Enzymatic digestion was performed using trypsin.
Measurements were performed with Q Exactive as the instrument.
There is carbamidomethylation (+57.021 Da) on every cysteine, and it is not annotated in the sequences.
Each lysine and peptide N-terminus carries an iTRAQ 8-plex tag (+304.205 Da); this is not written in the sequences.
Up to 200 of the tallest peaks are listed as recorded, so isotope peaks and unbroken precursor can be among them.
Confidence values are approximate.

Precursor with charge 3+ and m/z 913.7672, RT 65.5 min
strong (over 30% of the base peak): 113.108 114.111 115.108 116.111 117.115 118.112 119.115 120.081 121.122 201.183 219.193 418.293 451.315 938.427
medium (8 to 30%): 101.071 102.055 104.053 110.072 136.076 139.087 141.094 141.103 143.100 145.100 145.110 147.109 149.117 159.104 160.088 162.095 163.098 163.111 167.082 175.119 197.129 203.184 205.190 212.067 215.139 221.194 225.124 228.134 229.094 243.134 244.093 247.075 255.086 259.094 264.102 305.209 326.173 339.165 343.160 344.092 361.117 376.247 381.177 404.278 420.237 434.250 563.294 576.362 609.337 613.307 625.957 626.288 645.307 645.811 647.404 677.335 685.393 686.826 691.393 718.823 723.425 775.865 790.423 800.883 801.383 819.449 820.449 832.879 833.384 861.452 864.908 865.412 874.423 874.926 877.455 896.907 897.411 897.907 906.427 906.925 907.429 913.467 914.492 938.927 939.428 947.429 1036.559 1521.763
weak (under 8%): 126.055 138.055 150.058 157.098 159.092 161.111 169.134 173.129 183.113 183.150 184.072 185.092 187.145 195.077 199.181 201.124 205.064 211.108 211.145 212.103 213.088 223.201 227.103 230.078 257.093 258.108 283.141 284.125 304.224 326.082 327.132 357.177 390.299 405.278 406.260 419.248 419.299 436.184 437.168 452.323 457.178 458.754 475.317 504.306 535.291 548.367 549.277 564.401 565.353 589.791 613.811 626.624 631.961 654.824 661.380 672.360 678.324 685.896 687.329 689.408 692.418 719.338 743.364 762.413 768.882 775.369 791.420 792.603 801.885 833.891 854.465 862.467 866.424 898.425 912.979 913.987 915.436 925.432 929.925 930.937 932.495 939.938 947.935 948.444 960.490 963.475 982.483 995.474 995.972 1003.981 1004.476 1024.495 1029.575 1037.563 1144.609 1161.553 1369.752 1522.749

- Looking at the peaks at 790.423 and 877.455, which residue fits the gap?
  The match is serine (S): gap 87.032, residue mass 87.032.

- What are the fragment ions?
  115.11 tag reporter, 116.11 tag reporter, 118.11 tag reporter, 113.11 tag reporter, 119.12 tag reporter, 114.11 tag reporter, 121.12 tag reporter, 117.12 tag reporter, 938.43 b13-H2O++, 110.07 imm(H), 305.21 whole tag, 434.25 b1, 645.31 b8++, 790.42 b4, 938.93 b13-H2O++ isotope, 677.34 b3, 718.82 b9++, 832.88 b11++, 896.91 b12++, 939.43 b13-H2O++ 2nd isotope, 264.10 y2, 897.41 b12++ isotope, 833.38 b11++ isotope, 361.12 y3-NH3, 101.07 imm(Q), 102.06 imm(E), 645.81 b8++ isotope, 104.05 imm(M), 877.46 b5, 947.43 b13++, 247.08 y2-NH3, 563.29 b2, 775.87 b10++ isotope, 339.17 int(ENL-H2O), 897.91 b12++ 2nd isotope, 791.42 b4 isotope, 833.89 b11++ 2nd isotope, 150.06 y1, 775.37 b10++, 1024.50 b6, 960.49 b6-CH4SO, 1161.55 b7, 947.94 b13++ isotope, 948.44 b13++ 2nd isotope, 1003.98 b14++, 357.18 int(ENL), 1004.48 b14++ isotope, 406.26 a1, 995.97 b14-NH3++ isotope, 995.47 b14-NH3++, 535.29 a2

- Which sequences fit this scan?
  EENLSM[+15.9949]HQM[+15.9949]LDQTLLELNNM (confidence 0.99)

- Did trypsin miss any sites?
  Missed sites: 0.

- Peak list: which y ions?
  y1 and y2.

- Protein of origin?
  Isoform 2 of Tropomyosin alpha-1 chain (TPM1, P09493-2), residues 209 to 228 (shared; other genes: 1).

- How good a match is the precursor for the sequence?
  m/z (calc) = 913.7695; error = -2.6 ppm.